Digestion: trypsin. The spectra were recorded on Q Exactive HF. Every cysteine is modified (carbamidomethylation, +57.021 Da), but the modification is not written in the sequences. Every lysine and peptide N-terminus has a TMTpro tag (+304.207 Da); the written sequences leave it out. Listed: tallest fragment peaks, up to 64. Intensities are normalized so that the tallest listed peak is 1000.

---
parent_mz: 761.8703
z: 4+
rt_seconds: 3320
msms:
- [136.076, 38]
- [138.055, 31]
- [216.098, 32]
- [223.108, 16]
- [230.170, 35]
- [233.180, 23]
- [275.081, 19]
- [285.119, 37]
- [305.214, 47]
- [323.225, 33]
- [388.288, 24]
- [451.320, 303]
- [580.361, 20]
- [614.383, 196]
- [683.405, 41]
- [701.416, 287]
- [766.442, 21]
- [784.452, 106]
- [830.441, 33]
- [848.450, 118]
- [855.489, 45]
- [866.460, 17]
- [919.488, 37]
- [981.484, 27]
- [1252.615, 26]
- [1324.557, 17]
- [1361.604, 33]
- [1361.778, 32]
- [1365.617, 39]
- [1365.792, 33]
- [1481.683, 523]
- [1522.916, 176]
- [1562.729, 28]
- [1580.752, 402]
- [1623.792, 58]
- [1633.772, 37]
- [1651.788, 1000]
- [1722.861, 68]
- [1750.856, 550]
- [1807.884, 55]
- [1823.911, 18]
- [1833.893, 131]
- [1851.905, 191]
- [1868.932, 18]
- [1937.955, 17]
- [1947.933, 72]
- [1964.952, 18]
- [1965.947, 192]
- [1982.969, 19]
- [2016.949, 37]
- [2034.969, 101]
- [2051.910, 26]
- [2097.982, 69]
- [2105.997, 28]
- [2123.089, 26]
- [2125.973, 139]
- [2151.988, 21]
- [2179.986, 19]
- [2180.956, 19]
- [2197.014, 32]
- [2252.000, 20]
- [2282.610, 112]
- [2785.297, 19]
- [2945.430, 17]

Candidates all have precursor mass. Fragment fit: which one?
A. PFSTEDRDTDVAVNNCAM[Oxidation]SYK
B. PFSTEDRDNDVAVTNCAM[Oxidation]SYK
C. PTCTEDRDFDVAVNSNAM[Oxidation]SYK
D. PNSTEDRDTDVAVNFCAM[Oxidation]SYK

Answer B: PFSTEDRDNDVAVTNCAM[Oxidation]SYK.

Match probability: 0.98
Peak labels:
- imm Y, 136.076
- int. TN, 216.098
- int. NC, 275.081
- whole tag, 305.214
- y1, 451.320
- y2, 614.383
- y3-H2O, 683.405
- y3, 701.416
- y4-CH4SO, 784.452
- y4-H2O, 830.441
- y4, 848.450
- y5-CH4SO, 855.489
- b5, 866.460
- y5, 919.488
- b6, 981.484
- b8, 1252.615
- b10, 1481.683
- b11-H2O, 1562.729
- b11, 1580.752
- a12, 1623.792
- b12-H2O, 1633.772
- b12, 1651.788
- a13, 1722.861
- b13, 1750.856
- a14, 1823.911
- b14-H2O, 1833.893
- b14, 1851.905
- a15, 1937.955
- b15-H2O, 1947.933
- b15, 1965.947
- a16, 2097.982
- b16, 2125.973
- b17-NH3, 2179.986
- b17, 2197.014